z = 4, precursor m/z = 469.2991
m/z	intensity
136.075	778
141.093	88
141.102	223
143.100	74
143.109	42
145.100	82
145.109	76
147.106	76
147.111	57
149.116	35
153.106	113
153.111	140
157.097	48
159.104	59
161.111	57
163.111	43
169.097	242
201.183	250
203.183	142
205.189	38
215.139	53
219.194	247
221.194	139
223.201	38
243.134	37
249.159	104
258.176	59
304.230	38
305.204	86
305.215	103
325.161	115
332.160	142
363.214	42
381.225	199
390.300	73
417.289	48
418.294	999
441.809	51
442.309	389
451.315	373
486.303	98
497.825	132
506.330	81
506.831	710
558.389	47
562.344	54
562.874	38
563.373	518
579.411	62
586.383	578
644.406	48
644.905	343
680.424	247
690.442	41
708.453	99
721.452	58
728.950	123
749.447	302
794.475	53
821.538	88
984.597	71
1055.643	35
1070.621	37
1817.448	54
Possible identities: {"(+304.21)-LPAYIEK(+304.21)K(+304.21)": 0.99}
Modified residues: an iTRAQ 8-plex tag on the N-terminus, an iTRAQ 8-plex tag on K7 and an iTRAQ 8-plex tag on K8
Chemical formula: C67[13C]21H148N19[15N]3O21
Backbone bonds with an ion: 7 of 7
Neutral mass: 1873.167 Da
Peak identities:
136.075	778	Y immonium
141.093	88	?
141.102	223	internal-PA-CO
143.100	74	?
143.109	42	?
145.100	82	?
145.109	76	?
147.106	76	?
147.111	57	?
149.116	35	?
153.106	113	?
153.111	140	?
157.097	48	?
159.104	59	?
161.111	57	?
163.111	43	?
169.097	242	internal-PA
201.183	250	?
203.183	142	?
205.189	38	?
215.139	53	internal-IE-CO
219.194	247	?
221.194	139	?
223.201	38	?
243.134	37	internal-IE
249.159	104	?
258.176	59	?
304.230	38	?
305.204	86	?
305.215	103	intact tag
325.161	115	?
332.160	142	internal-PAY
363.214	42	?
381.225	199	?
390.300	73	a1+
417.289	48	?
418.294	999	b1+
441.809	51	?
442.309	389	y2++
451.315	373	y1+
486.303	98	y7+++
497.825	132	y3-H2O++
506.330	81	?
506.831	710	y3++
558.389	47	a3+
562.344	54	internal-EK(+304.21)
562.874	38	?
563.373	518	y4++
579.411	62	?
586.383	578	b3+
644.406	48	?
644.905	343	y5++
680.424	247	y6++
690.442	41	?
708.453	99	?
721.452	58	a4+
728.950	123	y7++
749.447	302	b4+
794.475	53	?
821.538	88	?
984.597	71	?
1055.643	35	?
1070.621	37	?
1817.448	54	?

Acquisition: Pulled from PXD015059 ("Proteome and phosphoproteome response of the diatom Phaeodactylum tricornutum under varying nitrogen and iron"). Biological source: Phaeodactylum tricornutum. Sample conditions: material: cells; fraction: fraction 3. The peptides were measured on LTQ Orbitrap Velos.